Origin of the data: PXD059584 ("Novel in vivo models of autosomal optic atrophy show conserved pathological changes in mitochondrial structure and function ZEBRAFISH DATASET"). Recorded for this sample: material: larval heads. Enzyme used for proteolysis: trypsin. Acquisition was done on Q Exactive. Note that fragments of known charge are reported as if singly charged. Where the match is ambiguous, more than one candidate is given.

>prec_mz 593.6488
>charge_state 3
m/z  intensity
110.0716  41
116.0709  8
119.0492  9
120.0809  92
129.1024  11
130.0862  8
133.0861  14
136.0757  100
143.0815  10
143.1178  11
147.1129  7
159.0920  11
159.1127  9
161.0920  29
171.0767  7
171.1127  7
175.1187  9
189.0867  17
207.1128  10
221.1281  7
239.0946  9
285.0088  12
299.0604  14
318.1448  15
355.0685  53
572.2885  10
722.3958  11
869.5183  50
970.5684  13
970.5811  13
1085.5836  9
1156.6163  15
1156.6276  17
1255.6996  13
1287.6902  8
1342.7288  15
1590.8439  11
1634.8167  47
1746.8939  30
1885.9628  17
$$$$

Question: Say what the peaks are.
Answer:
- imm. F, 120.0809
- y7, 869.5183
- a2, 161.0920
- y10, 1156.6276
- b2, 189.0867
- b3-H2O, 318.1448
- y12, 1342.7288
- y8, 970.5684
- y11, 1255.6996
- y13 2+, 722.3958
- y1-H2O, 129.1024
- y14, 1590.8439
- y9, 1085.5836
- y1-NH3, 130.0862
- y1, 147.1129
- b2-H2O, 171.0767

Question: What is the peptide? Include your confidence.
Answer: {"TSFTSVADTPENLRLK": "firm"}